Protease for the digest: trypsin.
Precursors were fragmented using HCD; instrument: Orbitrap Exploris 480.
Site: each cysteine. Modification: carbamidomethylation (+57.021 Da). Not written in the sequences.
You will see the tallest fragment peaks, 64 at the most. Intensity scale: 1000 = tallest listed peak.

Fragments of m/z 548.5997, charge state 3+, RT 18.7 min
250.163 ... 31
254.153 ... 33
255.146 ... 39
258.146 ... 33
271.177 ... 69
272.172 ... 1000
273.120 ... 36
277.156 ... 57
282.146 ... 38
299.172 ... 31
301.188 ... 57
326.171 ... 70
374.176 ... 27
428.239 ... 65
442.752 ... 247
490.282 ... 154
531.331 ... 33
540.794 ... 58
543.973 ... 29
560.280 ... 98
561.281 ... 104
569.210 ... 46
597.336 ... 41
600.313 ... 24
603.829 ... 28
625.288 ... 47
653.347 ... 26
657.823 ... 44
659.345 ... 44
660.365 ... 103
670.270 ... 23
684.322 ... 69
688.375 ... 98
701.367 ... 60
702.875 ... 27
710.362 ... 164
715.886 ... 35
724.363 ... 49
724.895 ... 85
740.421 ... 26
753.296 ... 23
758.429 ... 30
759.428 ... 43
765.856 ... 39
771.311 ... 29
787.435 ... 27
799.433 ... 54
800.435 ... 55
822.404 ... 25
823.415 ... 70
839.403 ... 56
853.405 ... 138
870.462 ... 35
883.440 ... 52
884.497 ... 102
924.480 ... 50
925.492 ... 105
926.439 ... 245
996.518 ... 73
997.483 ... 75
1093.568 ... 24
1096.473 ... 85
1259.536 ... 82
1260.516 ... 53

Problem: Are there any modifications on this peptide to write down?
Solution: No, none to report.

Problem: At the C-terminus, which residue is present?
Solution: Arginine, written R.

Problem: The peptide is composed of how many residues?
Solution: It has 14 residues.

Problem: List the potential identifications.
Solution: IYMDNHATTPLDPR
Certainty: 99%
Alternatives: none

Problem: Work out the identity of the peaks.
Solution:
* 255.146 = y(2)-NH3+
* 272.172 = y(2)+
* 277.156 = b(2)+
* 299.172 = y(5)++
* 326.171 = internal PLD
* 597.336 = y(5)+
* 684.322 = y(12)++
* 765.856 = y(13)++
* 799.433 = y(7)+
* 800.435 = y(7)+ 13C
* 870.462 = y(8)+

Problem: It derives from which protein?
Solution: Cysteine desulfurase IscS (iscS, Q1D2G6), residues 10 to 23.

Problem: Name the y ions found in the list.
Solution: y2, y5, y7, y8, y12 and y13.

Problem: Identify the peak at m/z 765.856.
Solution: That's y(13)++ at m/z 765.856, in other words the last 13 residues (YMDNHATTPLDPR), charge 2+.

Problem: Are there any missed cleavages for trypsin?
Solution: None were missed.